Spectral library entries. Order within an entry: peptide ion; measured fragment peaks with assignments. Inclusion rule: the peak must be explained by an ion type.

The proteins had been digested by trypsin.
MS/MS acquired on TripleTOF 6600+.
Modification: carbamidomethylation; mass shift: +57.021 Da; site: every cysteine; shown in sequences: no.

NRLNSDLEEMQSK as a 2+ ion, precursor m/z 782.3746
129.103  2 (y1-H2O)
493.245  2 (y4)
700.348  2 (b6)
773.372  2 (precursor-H2O^2+)
773.863  5 (precursor-NH3^2+)
813.425  2 (b7)
864.409  2 (y7)
942.477  2 (b8)
1202.538  3 (b10)
1330.612  2 (b11)
1417.619  2 (b12)
1563.746  100 (precursor)
Estimated confidence: very strong

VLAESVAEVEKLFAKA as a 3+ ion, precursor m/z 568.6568
120.082  2 (Imm-F)
185.126  4 (internal-LA)
185.163  45 (a2)
200.140  2 (y2-H2O)
201.088  7 (internal-AE)
213.159  26 (b2)
284.193  5 (b3)
387.185  4 (internal-AESV)
413.240  5 (b4)
436.256  7 (y4)
535.631  3 (y15^3+)
549.329  2 (y5)
710.884  14 (y13^2+)
737.395  2 (y14-H2O^2+)
806.482  6 (y7)
905.553  8 (y8)
1016.577  2 (y9-H2O)
1034.577  8 (y9)
1105.639  12 (y10)
1204.676  2 (y11)
1291.725  8 (y12)
1491.808  100 (y14)
1604.878  11 (y15)
Estimated confidence: very strong

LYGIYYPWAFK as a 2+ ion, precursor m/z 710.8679
249.163  44 (a2)
334.178  56 (b3)
447.255  19 (b4)
648.355  81 (y5)
974.482  63 (y7)
1144.570  100 (y9)
1307.641  31 (y10)
Estimated confidence: very strong